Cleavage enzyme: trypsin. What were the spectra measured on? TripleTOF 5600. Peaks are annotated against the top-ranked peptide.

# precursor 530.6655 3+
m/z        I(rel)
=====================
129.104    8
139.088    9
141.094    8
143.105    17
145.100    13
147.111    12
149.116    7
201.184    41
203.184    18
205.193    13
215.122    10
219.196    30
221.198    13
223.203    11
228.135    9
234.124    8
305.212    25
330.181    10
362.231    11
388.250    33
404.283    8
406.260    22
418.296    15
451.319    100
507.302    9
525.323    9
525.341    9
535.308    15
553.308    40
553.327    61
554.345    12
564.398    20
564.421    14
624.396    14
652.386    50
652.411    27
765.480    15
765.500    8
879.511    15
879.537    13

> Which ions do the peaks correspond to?
451.32 (y1), 564.40 (y2), 406.26 (b1), 553.33 (b2), 652.39 (b3), 765.48 (b4), 879.54 (b5), 535.31 (b2-H2O), 525.34 (a2), 624.40 (a3), 228.14 (int LN), 305.21 (whole tag)

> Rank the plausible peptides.
#1 (itraq8)-TFVLNFIK(itraq8): 99%